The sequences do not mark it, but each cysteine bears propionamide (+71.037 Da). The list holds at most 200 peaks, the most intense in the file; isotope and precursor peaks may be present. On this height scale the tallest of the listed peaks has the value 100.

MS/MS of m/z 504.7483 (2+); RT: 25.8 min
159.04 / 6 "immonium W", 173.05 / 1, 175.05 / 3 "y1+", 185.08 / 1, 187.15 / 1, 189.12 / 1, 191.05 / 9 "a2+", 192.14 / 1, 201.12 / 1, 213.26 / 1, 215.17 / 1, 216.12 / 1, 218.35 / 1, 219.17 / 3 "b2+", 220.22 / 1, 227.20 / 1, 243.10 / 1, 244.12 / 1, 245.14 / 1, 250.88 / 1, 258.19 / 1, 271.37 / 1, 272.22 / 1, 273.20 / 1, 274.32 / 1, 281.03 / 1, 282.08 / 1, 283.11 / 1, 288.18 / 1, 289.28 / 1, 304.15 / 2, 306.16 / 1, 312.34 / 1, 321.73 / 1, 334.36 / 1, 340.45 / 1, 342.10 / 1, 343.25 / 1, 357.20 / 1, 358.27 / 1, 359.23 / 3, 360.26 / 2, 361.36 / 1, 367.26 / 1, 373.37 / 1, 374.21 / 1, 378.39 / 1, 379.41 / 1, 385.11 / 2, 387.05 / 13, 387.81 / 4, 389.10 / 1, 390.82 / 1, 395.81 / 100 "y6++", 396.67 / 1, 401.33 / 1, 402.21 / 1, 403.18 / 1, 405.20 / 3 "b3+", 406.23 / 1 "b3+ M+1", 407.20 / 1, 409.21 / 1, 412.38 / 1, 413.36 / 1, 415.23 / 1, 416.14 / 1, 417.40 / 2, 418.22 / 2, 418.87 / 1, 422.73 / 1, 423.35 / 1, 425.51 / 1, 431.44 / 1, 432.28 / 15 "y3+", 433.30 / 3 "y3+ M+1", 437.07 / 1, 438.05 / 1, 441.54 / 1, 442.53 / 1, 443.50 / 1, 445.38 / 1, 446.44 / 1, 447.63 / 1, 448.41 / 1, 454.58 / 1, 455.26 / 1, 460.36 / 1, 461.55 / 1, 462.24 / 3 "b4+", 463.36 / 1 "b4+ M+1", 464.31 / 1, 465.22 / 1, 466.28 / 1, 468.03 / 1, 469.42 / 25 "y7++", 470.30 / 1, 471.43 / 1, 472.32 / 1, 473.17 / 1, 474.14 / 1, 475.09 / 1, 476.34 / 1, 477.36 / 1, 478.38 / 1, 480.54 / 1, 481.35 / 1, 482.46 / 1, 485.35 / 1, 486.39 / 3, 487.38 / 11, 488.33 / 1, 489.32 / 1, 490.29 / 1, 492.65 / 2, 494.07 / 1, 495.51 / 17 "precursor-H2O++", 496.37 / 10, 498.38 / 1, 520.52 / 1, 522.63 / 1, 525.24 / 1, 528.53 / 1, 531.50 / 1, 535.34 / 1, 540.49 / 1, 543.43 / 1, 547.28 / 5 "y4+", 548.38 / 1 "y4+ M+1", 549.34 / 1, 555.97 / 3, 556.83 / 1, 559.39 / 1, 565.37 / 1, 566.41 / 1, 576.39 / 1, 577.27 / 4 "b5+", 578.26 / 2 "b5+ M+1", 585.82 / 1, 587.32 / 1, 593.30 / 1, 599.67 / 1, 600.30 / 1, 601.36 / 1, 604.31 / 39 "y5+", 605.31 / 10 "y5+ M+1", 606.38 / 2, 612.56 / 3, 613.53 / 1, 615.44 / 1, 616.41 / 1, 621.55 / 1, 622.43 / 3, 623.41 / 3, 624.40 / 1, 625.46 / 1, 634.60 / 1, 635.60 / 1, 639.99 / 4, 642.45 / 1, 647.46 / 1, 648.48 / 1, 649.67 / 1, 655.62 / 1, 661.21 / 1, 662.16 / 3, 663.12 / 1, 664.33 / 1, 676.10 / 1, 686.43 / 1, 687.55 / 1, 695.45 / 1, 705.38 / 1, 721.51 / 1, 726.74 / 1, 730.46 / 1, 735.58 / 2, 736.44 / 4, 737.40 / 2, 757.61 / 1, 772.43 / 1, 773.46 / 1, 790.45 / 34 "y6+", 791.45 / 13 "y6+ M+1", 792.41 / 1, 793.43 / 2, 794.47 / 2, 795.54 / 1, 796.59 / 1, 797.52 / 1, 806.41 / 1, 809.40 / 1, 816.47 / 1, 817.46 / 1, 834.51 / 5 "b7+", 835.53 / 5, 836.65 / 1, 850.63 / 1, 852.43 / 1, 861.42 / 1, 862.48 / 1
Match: AFWGDKER (confident, 99%)
Precursor error: -0.4 ppm | Observed mass: 1007.482 Da | Residues the ladder does not order: K6-E7

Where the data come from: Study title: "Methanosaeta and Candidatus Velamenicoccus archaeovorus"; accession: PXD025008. The sample was digested using trypsin. For these measurements the instrument was LTQ Orbitrap Velos and fragmentation was done by CID. Low-resolution MS/MS; allow 0.5 m/z on fragment masses.